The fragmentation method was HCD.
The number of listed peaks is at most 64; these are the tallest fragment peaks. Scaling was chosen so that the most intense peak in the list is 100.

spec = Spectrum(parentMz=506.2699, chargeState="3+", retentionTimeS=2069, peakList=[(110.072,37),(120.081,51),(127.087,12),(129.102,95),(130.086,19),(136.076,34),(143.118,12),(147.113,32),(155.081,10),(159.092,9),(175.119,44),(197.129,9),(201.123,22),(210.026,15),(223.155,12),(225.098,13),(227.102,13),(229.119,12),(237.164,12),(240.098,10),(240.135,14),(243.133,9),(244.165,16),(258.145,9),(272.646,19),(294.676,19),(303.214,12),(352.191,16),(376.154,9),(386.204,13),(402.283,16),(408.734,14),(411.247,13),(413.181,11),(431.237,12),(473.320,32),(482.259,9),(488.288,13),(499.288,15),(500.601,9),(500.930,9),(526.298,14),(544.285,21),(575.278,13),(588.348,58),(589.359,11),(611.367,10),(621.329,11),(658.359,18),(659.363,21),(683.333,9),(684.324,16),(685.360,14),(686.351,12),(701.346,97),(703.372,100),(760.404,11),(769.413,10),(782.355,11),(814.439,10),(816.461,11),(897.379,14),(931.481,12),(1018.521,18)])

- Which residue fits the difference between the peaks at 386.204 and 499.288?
  Gap 113.084: leucine or isoleucine (L/I), residue mass 113.084.

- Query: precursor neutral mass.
  1515.788 Da, where the mass equals 3 times (m/z − 1.00728).

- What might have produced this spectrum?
  KEQISDIDDAVRK, 99%

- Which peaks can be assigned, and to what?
  129.102 is y1-18, 130.086 is y1-17, 147.113 is y1, 201.123 is IS internal, 229.119 is DI internal, 237.164 is y4^2+, 240.135 is b2-18, 258.145 is b2, 294.676 is y5^2+, 303.214 is y2, 352.191 is y6^2+, 386.204 is b3, 402.283 is y3, 408.734 is y7^2+, 473.320 is y4, 482.259 is b4-17, 499.288 is b4, 500.601 is parent-17^3+, 588.348 is y5, 621.329 is y11-18^2+, 683.333 is b6-18, 684.324 is b6-17, 685.360 is y6-18, 686.351 is y6-17, 701.346 is b6, 703.372 is y6, 814.439 is b7, 816.461 is y7, 931.481 is y8, 1018.521 is y9

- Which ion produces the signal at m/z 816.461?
  m/z 816.461 is due to y7, that is, the last 7 residues (IDDAVRK), charge 1+.

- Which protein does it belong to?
  Activated RNA polymerase II transcriptional coactivator p15 (SUB1, P53999), residues 114 to 126.

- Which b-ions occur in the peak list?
  b2, b3, b4, b6 and b7.

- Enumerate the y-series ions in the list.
  y1, y2, y3, y4, y5, y6, y7, y8 and y9.